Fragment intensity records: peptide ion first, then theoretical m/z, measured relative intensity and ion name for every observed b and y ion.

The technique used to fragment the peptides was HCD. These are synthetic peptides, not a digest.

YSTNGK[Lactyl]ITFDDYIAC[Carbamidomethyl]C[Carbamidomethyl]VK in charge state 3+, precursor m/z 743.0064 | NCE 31
147.1128	999	y1
246.1812	233	y2
251.1026	602	b2
319.1435	68	y5²⁺
406.2119	35	y3
418.7111	36	b7²⁺
466.1932	117	b4
469.2349	119	b8²⁺
523.2147	220	b5
542.7691	94	b9²⁺
696.3021	463	y11²⁺
723.3308	499	b6
795.8698	33	b13²⁺
831.3883	238	b14²⁺
836.4149	314	b7
852.9022	33	y13²⁺
913.4270	6	y7
937.4625	133	b8
1084.5310	101	b9
1314.5848	162	b11
1477.6482	60	b12

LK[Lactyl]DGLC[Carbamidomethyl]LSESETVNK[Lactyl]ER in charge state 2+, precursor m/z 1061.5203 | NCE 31
175.1190	999	y1
304.1616	22	y2
314.2074	55	b2
429.2344	52	b3
486.2558	72	b4
504.2776	23	y3
544.7682	23	b9²⁺
599.3399	8	b5
618.3206	113	y4
717.3890	44	y5
818.4366	19	y6
872.4546	7	b7
904.9202	14	y15²⁺
947.4792	76	y7
959.4866	8	b8
1004.9782	4	y16²⁺
1034.5112	147	y8
1088.5293	58	b9
1163.5538	36	y9
1250.5859	156	y10
1363.6699	58	y11
1405.6515	6	b12
1523.7006	10	y12
1693.8062	58	y14

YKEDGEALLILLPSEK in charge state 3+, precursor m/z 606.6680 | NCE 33
147.1128	216	y1
276.1554	89	y2
292.1656	35	b2
363.1874	56	y3
421.2082	31	b3
453.7138	28	b8²⁺
460.2402	999	y4
573.3243	401	y5
686.4083	476	y6
699.3979	215	y13²⁺
722.2991	79	b6
793.3363	259	b7
799.4924	284	y7
906.4203	376	b8
912.5764	132	y8
1019.5044	292	b9
1132.5885	110	b10

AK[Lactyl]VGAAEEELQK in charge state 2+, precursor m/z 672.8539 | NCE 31
147.1128	389	y1
272.1605	999	b2
275.1714	38	y2
371.2289	194	b3
388.2554	107	y3
423.7138	6	y7²⁺
428.2504	39	b4
499.2875	39	b5
517.2980	64	y4
637.3353	13	y11²⁺
646.3406	56	y5
699.3672	17	b7
775.3832	56	y6
846.4203	109	y7
917.4575	65	y8
957.4524	14	b9
974.4789	570	y9
1073.5474	508	y10

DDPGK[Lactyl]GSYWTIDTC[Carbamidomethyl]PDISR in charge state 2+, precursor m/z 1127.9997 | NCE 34
175.1190	999	y1
262.1510	161	y2
375.2350	513	y3
587.3148	498	y5

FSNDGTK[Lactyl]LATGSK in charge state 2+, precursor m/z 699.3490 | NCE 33
147.1128	258	y1
234.1448	185	y2
235.1077	504	b2
291.1663	443	y3
349.1506	50	b3
392.2140	741	y4
463.2511	999	y5
464.1776	134	b4
576.3351	847	y6
622.2467	65	b6
776.4512	570	y7
877.4989	274	y8
934.5204	877	y9
1049.5474	429	y10
1163.5902	450	y11
1250.6223	278	y12

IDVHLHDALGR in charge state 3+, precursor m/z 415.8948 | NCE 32
175.1190	245	y1
229.1183	154	b2
232.1404	190	y2
233.1264	72	b4²⁺
334.6774	187	y6²⁺
345.2245	77	y3
358.1979	73	b6²⁺
391.2194	106	y7²⁺
415.7114	390	b7²⁺
459.7488	999	y8²⁺
465.2456	138	b4
509.2831	471	y9²⁺
531.2885	643	y5
566.7965	848	y10²⁺
668.3475	599	y6
715.3886	16	b6
781.4315	464	y7

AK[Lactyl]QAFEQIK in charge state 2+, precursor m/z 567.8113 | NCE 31
147.1128	278	y1
260.1969	122	y2
272.1605	968	b2
332.6869	9	y5²⁺
374.1872	64	b6²⁺
388.2554	164	y3
400.2191	203	b3
432.2347	24	y7²⁺
471.2562	96	b4
517.2980	153	y4
532.2928	248	y8²⁺
618.3246	33	b5
664.3665	319	y5
735.4036	999	y6
747.3672	27	b6
863.4622	725	y7
875.4258	2	b7
988.5098	19	b8
1063.5782	3	y8

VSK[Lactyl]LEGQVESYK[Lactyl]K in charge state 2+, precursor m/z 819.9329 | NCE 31
147.1128	999	y1
187.1077	166	b2
347.2289	322	y2
387.2238	175	b3
477.2505	709	y7²⁺
500.3079	119	b4
510.2922	29	y3
570.2826	130	y9²⁺
597.3243	313	y4
726.3668	318	y5
825.4352	132	y6
1010.5153	410	y8
1042.5415	15	b9
1129.5735	15	b10
1139.5579	443	y9
1252.6420	202	y10
1539.7900	37	y12

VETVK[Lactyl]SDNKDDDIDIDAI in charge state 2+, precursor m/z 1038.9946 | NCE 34
132.1019	136	y1
203.1390	111	y2
229.1183	999	b2
330.1660	483	b3
429.2344	109	b4
629.3505	71	b5
709.8177	106	b12²⁺
1188.5742	77	b10
1303.6012	69	b11
1418.6282	363	b12
1531.7123	54	b13
1646.7391	133	b14
1648.7548	102	y14

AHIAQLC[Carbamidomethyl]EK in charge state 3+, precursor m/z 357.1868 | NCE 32
147.1128	211	y1
209.1033	755	b2
218.5967	63	y3²⁺
261.1452	43	b5²⁺
275.1387	57	y4²⁺
276.1554	221	y2
317.6872	1	b6²⁺
322.1874	684	b3
393.2245	459	b4
397.7025	2	b7²⁺
436.1860	999	y3
462.2238	42	b8²⁺
521.2831	336	b5
549.2701	528	y4
634.3671	36	b6
677.3287	10	y5
748.3658	3	y6

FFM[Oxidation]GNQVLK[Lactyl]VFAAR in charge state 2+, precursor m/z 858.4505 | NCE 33
175.1190	187	y1
246.1561	146	y2
295.1441	153	b2
317.1932	229	y3
442.1795	189	b3
464.2616	520	y4
499.2010	27	b4
563.3300	463	y5
613.2439	63	b5
741.3025	54	b6
763.4461	575	y6
840.3709	38	b7
876.5302	999	y7
975.5986	648	y8
1103.6571	403	y9
1217.7001	204	y10
1274.7216	885	y11
1421.7570	91	y12

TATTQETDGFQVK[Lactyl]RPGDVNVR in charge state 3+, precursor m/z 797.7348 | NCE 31
173.0921	537	b2
175.1190	324	y1
274.1397	110	b3
274.1874	13	y2
375.1874	101	b4
456.7541	66	y8²⁺
487.2987	328	y4
503.2460	34	b5
556.8122	80	y9²⁺
606.3464	71	y10²⁺
659.3471	10	y6
670.3757	156	y11²⁺
743.9099	18	y12²⁺
756.3999	98	y7
772.4206	859	y13²⁺
829.9341	304	y14²⁺
880.4579	675	y15²⁺
895.4394	4	b16²⁺
944.9792	999	y16²⁺
1009.0085	507	y17²⁺
1059.5323	377	y18²⁺
1110.0562	137	y19²⁺
1145.5747	65	y20²⁺
1180.5117	21	b11
1479.6962	18	b13
1658.8608	8	y14

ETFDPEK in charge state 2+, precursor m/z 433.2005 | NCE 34
147.1128	962	y1
231.0975	29	b2
276.1554	136	y2
318.1554	24	y5²⁺
373.2082	999	y3
488.2351	197	y4
635.3035	127	y5
736.3512	38	y6